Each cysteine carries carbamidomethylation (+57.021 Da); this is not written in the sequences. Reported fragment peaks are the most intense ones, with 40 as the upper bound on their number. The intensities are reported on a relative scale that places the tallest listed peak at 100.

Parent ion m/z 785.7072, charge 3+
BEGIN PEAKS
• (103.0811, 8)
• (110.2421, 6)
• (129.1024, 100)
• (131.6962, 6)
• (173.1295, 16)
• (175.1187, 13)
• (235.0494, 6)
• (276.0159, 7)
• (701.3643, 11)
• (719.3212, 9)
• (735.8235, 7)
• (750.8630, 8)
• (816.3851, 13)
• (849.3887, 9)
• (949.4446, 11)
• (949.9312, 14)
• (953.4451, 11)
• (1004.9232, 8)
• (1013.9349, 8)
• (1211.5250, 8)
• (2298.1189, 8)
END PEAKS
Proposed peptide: SLKEAENLMQEEHDNQANVR
How sure: 0.90
Theoretical neutral mass: 2354.0921 Da
Mass error: +3.3 ppm
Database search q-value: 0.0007
Protein: Antiviral innate immune response effector IFIT1 (IFIT1, P09914)
Protein positions: 74-93
Protein's organism: Homo sapiens
Neutral mass: 2354.100 Da
Order not fixed by the main ion series: S1-K3, A5-E6, N7-L8, M9-Q10, N15-V19
Annotated peaks: 173.13 = a2, 175.12 = y1, 701.36 = y6, 735.82 = y12²⁺, 816.39 = y7, 849.39 = y14²⁺, 949.44 = y16²⁺, 953.45 = y8, 1004.92 = y17-H2O²⁺, 1013.93 = y17²⁺, 1211.53 = y10

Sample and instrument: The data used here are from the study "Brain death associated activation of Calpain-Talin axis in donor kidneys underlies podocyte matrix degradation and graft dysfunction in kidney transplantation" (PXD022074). Organism: Homo sapiens. Conditions of this sample: run type: fraction series; material: kidney cortex biopsy, pooled; fraction: gel slice 13. The peptides result from digestion with trypsin. The instrument in this experiment was Q Exactive HF.